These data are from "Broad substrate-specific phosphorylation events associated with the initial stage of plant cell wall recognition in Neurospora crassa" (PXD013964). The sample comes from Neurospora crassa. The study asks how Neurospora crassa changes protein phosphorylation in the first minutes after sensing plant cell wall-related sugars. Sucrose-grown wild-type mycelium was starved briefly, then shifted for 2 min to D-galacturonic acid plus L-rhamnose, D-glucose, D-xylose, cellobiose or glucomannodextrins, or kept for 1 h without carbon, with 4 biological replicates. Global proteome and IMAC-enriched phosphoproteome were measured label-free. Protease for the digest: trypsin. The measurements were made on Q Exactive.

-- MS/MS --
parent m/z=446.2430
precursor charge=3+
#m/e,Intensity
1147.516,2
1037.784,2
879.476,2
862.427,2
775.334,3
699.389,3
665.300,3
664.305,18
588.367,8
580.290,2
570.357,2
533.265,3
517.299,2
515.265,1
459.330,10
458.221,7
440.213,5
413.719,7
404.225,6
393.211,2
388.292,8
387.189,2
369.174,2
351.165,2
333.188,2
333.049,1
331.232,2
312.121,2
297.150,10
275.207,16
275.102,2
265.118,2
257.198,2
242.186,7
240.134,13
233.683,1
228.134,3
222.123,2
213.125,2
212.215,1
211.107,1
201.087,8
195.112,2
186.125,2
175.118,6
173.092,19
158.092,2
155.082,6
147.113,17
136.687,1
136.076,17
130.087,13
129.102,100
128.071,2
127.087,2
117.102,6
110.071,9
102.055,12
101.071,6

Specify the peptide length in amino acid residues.
Its length is 11 residues.

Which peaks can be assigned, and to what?
mz,ion
147.113,y1
275.207,y2
388.292,y3
459.330,y4
588.367,y5
879.476,y7
201.087,b2
458.221,b4
129.102,y1-H2O
130.087,y1-NH3
257.198,y2-H2O
570.357,y5-H2O
440.213,b4-H2O
173.092,a2
369.174,int(EKE-H2O)
387.189,int(EKE)
101.071,imm Q
102.055,imm E
136.076,imm Y

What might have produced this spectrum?
AEKEYQEALKK (99%)

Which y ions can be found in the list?
y1, y2, y3, y4, y5 and y7.

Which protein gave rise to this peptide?
Nuclear segregation protein (NCU05304, Q7S8Z6), residues 32 to 42.

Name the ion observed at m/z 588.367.
Identity of m/z 588.367: y5 - the last 5 residues (EALKK), charge 1+.

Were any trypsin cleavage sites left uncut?
2 altogether: after K3 and K10.